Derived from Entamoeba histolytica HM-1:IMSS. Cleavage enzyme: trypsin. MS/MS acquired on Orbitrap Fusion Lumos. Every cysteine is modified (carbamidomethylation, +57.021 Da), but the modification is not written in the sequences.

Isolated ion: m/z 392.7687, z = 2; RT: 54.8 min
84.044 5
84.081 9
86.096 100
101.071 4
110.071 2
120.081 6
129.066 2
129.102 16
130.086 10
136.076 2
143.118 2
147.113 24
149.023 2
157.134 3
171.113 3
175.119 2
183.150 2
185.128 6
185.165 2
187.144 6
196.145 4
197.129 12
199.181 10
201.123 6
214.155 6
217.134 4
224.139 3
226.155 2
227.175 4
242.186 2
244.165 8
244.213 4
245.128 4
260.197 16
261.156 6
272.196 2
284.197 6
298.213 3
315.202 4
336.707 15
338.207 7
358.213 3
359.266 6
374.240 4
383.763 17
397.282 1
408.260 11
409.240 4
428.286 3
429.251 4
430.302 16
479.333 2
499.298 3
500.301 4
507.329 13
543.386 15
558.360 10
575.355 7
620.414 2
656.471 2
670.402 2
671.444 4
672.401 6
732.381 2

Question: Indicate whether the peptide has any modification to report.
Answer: Nope.

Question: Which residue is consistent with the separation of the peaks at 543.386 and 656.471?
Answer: The peaks are 113.085 apart, matching leucine or isoleucine (L/I) with residue mass 113.084.

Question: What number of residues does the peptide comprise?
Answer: It contains 7 residues.

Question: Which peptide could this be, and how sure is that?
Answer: QLLAVIK (confident)

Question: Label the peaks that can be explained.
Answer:
m/z 84.04: immonium Q-17
m/z 84.08: immonium K-17
m/z 86.10: immonium L/I
m/z 101.07: a1
m/z 129.10: y1-18
m/z 130.09: y1-17
m/z 143.12: internal AV-28
m/z 147.11: y1
m/z 157.13: internal LA-28
m/z 171.11: internal AV
m/z 185.13: internal LA
m/z 199.18: internal LL-28
m/z 214.16: a2
m/z 224.14: b2-18
m/z 227.18: internal LL
m/z 242.19: y2-18
m/z 260.20: y2
m/z 272.20: y5^2+
m/z 284.20: internal LAV
m/z 298.21: internal LLA
m/z 338.21: b3-17
m/z 359.27: y3
m/z 383.76: p-18^2+
m/z 397.28: internal LLAV
m/z 408.26: b4-18
m/z 409.24: b4-17
m/z 430.30: y4
m/z 507.33: b5-18
m/z 543.39: y5
m/z 620.41: b6-18
m/z 656.47: y6

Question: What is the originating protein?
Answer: Filopodin, putative (EHI_167130, C4LYB3), residues 262 to 268.

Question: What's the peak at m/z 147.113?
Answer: m/z 147.113 is labelled y1, which refers to the last residue (K), charge 1+.

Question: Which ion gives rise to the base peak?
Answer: The peak at m/z 86.096 is immonium L/I: the immonium ion of leucine or isoleucine.

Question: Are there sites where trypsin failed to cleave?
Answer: Missed cleavages: none.